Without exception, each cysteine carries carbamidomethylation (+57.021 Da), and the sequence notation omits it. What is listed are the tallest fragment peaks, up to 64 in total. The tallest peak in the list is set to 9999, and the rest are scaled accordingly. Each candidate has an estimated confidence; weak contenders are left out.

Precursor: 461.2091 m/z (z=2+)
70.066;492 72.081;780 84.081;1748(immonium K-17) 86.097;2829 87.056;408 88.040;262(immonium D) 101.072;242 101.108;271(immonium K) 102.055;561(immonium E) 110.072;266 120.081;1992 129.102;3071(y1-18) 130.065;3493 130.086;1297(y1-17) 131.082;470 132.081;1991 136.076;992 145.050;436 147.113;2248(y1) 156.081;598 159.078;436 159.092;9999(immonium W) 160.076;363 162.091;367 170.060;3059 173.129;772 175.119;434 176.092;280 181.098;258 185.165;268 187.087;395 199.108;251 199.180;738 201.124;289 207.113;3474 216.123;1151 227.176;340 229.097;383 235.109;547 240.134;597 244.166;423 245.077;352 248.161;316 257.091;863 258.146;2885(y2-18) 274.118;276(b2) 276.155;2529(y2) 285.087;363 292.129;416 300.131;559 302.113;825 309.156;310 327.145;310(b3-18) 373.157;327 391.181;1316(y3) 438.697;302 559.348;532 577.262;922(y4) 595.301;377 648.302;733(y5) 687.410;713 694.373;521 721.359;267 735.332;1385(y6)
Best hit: WSAWDEK (confidence 99%)
Monoisotopic mass: 920.4028 Da
Precursor mass error: +0.9 ppm
Share of listed intensity explained: 45%
Bonds covered: 6 of 6
Source protein: Acyl-CoA-binding protein homolog 1 (acbp-1, O01805)
Residues: 55-61
Species: Caenorhabditis elegans
Order taken from the database: none

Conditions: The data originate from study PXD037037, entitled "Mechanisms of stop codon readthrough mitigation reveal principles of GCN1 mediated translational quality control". Species in the dataset: Caenorhabditis elegans and Homo sapiens. The protein sample was treated with trypsin for digestion. Spectra were recorded on Q Exactive HF using HCD fragmentation.